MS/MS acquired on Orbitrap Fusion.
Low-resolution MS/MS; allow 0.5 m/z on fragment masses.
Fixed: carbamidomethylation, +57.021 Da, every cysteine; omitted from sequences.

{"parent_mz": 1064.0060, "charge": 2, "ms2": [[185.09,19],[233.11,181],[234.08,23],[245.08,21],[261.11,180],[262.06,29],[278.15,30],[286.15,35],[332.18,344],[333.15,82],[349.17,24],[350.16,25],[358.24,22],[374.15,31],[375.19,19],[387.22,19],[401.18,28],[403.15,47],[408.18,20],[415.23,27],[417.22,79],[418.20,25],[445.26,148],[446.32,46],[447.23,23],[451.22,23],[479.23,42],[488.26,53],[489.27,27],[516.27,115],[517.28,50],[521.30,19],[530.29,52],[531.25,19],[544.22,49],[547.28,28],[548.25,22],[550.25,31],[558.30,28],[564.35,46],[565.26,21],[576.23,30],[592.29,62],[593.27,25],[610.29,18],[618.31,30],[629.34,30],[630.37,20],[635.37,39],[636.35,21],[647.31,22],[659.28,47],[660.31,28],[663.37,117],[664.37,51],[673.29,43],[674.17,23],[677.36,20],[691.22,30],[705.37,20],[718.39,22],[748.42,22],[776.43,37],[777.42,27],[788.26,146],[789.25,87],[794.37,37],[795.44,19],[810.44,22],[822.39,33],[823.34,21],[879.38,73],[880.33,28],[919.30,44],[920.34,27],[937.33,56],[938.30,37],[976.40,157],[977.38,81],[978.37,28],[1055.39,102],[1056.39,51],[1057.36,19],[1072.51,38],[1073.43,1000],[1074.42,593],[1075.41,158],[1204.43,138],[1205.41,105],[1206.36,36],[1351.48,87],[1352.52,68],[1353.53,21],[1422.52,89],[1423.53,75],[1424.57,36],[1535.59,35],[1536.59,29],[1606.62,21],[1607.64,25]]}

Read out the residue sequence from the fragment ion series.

The neutral mass calculated from the precursor m/z 1064.0060 and charge 2+ is 2125.997 Da.

y series read C-terminus first; origin at water plus a proton (19.018):
y ion 286.15: +267.13 = a gap (residues unknown)
y ion 401.18: +115.03 = D
y ion 530.29: +129.11 = E
y ion 659.28: +128.99 = E
y ion 822.39: +163.11 = Y
y ion 879.38: +56.99 = G
y ion 976.40: +97.02 = P
y ion 1073.43: +97.03 = P
y ion 1204.43: +131.00 = M
y ion 1351.48: +147.05 = F
y ion 1422.52: +71.04 = A
y ion 1535.59: +113.07 = L/I
y ion 1606.62: +71.03 = A
Beyond the last y ion, up to the whole peptide (MH+): 520.38 = a gap (residues unknown)

For the b series, read from the N-terminus and start from a proton (1.007):
b2 261.11: +260.10 = a mass that would fit E + M, or F + L/I, or L/I + M(+15.99), or P + Y
b3 358.24: +97.13 = P
b4 521.30: +163.06 = Y
b5 592.29: +70.99 = A
b6 705.37: +113.08 = L/I
b7 776.43: +71.06 = A

Combined: [gap 260.10]PYALAFMPPGYEED[gap 267.13]. These steps give only the mass of each gap. L is written for L/I.

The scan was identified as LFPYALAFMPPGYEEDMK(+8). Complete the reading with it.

The gap of 260.10 is LF, calculated 260.152.
The gap of 267.13 is MK(+8), calculated 267.150.
The whole peptide comes to 2125.998 Da, against 2125.997 measured.

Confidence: secure, 99%
Fragment assignments: a2 at 233.11, b2 at 261.11, y2 at 286.15, b3 at 358.24, y3 at 401.18, b4 at 521.30, y4 at 530.29, y4 iso1 at 531.25, a5 at 564.35, b5 at 592.29, b5 iso1 at 593.27, y5 at 659.28, a6 at 677.36, b6 at 705.37, a7 at 748.42, b7 at 776.43, y6 at 822.39, y6 iso1 at 823.34, y7 at 879.38, y7 iso1 at 880.33, y8 at 976.40, y8 iso1 at 977.38, y9 at 1073.43, y9 iso1 at 1074.42, y10 at 1204.43, y10 iso1 at 1205.41, y11 at 1351.48, y11 iso1 at 1352.52, y12 at 1422.52, y12 iso1 at 1423.53, y13 at 1535.59, y13 iso1 at 1536.59, y14 at 1606.62, y14 iso1 at 1607.64